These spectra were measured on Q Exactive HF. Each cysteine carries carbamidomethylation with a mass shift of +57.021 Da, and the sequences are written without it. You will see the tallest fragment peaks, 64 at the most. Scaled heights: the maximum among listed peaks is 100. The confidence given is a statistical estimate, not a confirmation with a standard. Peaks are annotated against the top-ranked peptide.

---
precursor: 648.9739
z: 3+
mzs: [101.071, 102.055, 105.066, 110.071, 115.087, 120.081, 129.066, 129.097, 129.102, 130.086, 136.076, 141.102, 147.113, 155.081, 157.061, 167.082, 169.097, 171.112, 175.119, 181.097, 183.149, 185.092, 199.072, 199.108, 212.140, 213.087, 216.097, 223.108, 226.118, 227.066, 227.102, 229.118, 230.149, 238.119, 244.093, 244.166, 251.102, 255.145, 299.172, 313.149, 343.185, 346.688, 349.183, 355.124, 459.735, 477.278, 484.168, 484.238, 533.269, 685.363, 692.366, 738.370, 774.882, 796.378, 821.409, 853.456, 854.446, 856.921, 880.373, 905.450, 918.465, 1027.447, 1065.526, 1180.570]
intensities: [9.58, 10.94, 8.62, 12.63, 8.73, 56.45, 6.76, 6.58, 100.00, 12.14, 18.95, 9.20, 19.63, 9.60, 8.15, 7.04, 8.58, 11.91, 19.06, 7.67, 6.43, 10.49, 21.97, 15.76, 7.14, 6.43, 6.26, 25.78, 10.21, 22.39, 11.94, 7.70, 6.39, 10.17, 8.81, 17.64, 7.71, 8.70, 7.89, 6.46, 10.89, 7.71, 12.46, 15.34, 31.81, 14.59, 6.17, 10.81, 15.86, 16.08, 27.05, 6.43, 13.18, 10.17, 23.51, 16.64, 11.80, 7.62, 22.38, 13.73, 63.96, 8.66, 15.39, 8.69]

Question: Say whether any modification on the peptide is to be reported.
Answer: Yes (phosphorylation on S3).

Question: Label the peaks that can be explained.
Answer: 175.119 = y_1, 349.183 = y_3, 477.278 = y_4, 692.366 = y_6, 346.688 = y_6^2+, 821.409 = y_7, 918.465 = y_8, 459.735 = y_8^2+, 1065.526 = y_9, 533.269 = y_9^2+, 774.882 = y_14^2+, 230.149 = b_2, 880.373 = b_8, 1027.447 = b_9, 212.140 = b_2-H2O, 299.172 = b_3-H3PO4, 484.238 = PASLD internal, 101.071 = imm. Q, 102.055 = imm. E, 120.081 = imm. F

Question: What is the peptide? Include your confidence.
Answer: {"KTS(+79.97)PASLDFPESQKSSR": "high, 95%"}

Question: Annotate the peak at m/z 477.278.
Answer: Identity of m/z 477.278: y_4 - the last 4 residues (KSSR), charge 1+.

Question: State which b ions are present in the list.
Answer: b2, b8 and b9.

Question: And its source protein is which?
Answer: Chromosome alignment-maintaining phosphoprotein 1 (CHAMP1, Q96JM3), residues 457 to 473.